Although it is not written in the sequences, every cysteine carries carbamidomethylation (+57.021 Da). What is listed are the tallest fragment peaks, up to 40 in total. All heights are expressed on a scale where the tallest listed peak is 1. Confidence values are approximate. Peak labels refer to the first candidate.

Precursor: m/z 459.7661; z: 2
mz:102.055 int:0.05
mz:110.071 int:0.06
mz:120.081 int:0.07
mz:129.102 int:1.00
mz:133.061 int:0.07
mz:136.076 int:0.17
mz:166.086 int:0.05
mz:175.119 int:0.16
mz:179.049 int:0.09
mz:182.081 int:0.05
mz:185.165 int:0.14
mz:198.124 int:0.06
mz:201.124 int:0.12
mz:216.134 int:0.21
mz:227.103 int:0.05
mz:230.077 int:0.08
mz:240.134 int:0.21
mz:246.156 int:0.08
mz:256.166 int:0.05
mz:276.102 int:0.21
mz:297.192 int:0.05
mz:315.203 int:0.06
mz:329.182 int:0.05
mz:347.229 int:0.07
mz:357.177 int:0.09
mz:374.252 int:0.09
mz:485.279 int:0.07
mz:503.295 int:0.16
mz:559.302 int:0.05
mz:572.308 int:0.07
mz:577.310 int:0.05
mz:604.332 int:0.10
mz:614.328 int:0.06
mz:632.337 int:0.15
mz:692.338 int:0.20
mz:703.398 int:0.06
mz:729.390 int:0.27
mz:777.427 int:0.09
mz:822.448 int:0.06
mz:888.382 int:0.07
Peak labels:
102.055,imm(E)
198.124,b2-H2O
201.124,y2-H2O
216.134,b2
297.192,b3-H2O
315.203,b3
347.229,y3
572.308,b6
604.332,y6
703.398,y7
Suggested sequence: SKVGAEKSL
Match confidence: probable
Could also be: n/a
Modifications: none
Molecular formula: C39H71N11O14
Calculated monoisotopic mass: 917.5182 Da
Precursor mass error: -0.6 ppm
Bond coverage: 3 of 8
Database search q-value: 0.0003
Protein's organism: Caenorhabditis elegans
Residues the ladder does not order: S1-K2, G4-E6, K7-L9

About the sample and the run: Taxonomy: Caenorhabditis elegans. Conditions of this sample: strain: syp-4::ha(ie29); gfp::cosa-1(meIs8); genotype: HA-tagged SYP-4, GFP-tagged COSA-1; material: meiotic nuclei from germline; time: young adult (48 hours after L1); medium: peptone-enriched nematode growth medium with E. coli OP50; treatment: bait: anti-HA antibody (SYP-4::HA); extract: anti-HA immunoprecipitation, in-gel digestion. Proteolysis was carried out with chymotrypsin.